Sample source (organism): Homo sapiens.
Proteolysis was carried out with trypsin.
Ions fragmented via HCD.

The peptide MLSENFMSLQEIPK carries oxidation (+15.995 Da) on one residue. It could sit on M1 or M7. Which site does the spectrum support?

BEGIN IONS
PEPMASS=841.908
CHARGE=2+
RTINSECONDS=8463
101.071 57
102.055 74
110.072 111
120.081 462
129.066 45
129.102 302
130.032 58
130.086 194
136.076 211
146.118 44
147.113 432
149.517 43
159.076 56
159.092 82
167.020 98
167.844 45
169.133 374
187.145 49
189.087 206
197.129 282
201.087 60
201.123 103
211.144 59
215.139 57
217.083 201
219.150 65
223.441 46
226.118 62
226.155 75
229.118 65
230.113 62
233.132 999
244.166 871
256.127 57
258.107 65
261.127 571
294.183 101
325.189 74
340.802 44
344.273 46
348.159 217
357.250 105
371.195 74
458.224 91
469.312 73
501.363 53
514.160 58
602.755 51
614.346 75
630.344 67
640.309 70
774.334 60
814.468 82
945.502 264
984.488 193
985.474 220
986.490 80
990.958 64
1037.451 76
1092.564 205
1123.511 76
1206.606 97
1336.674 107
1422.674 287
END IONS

The modification lies on M1, hence M(+15.99)LSENFMSLQEIPK. Modification at M1 explains b2 at 261.127, b3 at 348.159 and y8 at 945.502; modification at M7 does not.

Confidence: 99%
Fragment annotation: imm. Q 101.071, imm. E 102.055, imm. F 120.081, y1-H2O 129.102, y1-NH3 130.086, y1 147.113, int(SE-CO) 189.087, b2-CH4SO 197.129, int(LS) 201.123, int(IP) 211.144, int(SE) 217.083, y2-H2O 226.155, int(QE-CO) 230.113, a2 233.132, y2 244.166, int(QE) 258.107, b2 261.127, b3 348.159, y3 357.250, int(LQE) 371.195, int(SLQE) 458.224, y5 614.346, y7 814.468, y8 945.502, y9 1092.564, y10 1206.606